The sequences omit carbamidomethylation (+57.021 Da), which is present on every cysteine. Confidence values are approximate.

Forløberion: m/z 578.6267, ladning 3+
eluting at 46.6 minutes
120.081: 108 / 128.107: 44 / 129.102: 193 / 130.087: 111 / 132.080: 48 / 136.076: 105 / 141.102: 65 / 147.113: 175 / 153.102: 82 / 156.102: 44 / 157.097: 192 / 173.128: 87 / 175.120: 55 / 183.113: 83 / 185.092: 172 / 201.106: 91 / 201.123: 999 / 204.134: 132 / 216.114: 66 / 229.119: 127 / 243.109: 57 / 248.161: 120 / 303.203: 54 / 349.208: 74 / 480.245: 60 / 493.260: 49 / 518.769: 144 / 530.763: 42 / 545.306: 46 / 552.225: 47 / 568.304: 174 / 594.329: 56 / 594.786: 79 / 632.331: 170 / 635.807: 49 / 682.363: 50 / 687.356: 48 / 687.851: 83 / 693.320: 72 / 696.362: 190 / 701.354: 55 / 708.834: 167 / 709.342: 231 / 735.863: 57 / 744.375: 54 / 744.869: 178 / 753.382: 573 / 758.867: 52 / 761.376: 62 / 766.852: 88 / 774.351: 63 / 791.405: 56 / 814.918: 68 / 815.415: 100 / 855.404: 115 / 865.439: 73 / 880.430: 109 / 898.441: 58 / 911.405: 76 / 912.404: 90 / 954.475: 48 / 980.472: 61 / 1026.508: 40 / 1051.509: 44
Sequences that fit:
1) DLNQQVRPATMMTTK (confidence 0.99)
Chemical formula: C71H124N22O24S2
Precursor error: -1.0 ppm
Intensity explained: 51%
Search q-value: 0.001
Protein: Formaldehyde-activating enzyme domain-containing protein (LMG27198_12720, A0A9W6GSY5)
Protein positions: 59-73
Order not shown by the fragments: D1-L2, P8-M11
Explained peaks: 147.113 = y_1, 248.161 = y_2, 349.208 = y_3, 480.245 = y_4, 880.430 = y_8, 518.769 = y_9^2, 568.304 = y_10^2, 632.331 = y_11^2, 696.362 = y_12^2, 753.382 = y_13^2, 229.119 = b_2, 129.102 = y_1-H2O, 130.087 = y_1-NH3, 687.356 = y_12-H2O^2, 687.851 = y_12-NH3^2, 744.375 = y_13-H2O^2, 744.869 = y_13-NH3^2, 201.123 = a_2, 243.109 = NQ internal

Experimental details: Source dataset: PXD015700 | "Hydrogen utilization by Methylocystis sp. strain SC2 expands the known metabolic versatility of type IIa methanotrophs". Sampled organism(s): Methylocystis hydrogenophila. The study tests whether the type IIa methanotroph Methylocystis sp. strain SC2 can use hydrogen together with methane to raise biomass and protein yield. Cultures were grown at different CH4/O2 ratios with or without added H2, and their proteomes were compared by label-free proteomics. Sample details: strain: SC2; material: cells. Protein digestion was performed with trypsin. Run on Q Exactive.